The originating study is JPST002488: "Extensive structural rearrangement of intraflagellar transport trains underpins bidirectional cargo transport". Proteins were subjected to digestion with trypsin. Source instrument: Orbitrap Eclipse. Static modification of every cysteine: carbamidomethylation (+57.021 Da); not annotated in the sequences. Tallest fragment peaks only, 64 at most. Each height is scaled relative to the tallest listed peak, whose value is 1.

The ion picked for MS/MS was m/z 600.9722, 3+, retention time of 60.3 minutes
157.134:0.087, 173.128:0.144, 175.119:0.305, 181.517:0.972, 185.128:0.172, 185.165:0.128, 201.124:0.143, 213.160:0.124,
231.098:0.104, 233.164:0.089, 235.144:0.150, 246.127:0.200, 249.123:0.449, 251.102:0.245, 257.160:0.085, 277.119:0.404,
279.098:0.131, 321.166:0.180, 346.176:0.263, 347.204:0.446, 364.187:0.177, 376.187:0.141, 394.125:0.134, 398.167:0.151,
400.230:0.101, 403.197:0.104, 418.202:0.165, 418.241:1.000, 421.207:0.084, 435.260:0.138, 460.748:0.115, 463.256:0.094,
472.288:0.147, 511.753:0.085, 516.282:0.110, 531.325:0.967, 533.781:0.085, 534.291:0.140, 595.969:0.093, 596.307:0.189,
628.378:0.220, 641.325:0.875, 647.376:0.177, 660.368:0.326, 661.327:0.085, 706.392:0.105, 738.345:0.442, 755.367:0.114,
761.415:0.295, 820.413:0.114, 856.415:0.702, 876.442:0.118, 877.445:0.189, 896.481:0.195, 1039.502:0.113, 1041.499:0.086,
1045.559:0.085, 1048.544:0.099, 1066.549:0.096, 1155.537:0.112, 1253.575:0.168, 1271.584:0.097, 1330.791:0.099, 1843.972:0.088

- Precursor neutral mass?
  Neutral mass = 3 × (m/z − 1.00728) = 1799.895 Da.

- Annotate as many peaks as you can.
  y(1) +R: 175.119
y(3) +TA: 347.204
y(4) +A: 418.241
y(5) +L: 531.325
y(6) +E: 660.368
y(7) +T: 761.415
y(8) +D: 876.442
y(9) +Y: 1039.502
b(2) +LS: 201.124
b(3) +Y: 364.187
b(4) +V: 463.256
b(5) +A: 534.291
b(6) +L: 647.376
y(4)-H2O: 400.230
y(5)-H2O++: 257.160
b(3)-H2O: 346.176
b(5)-H2O: 516.282
a(2): 173.128
a(4): 435.260
int. DYD: 394.125
int. SYVA: 421.207

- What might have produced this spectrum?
  LSYVALDYDTELATAR
Assignment confidence: 99%
Also possible: none
Probable second peptide in the scan: FEVTFNPLTNPGDQPK (3+), giving b(2) 277.119, b(3) 376.187, y(6) 641.325, b(6) 738.345, y(7) 755.367, y(8) 856.415, y(10) 1066.549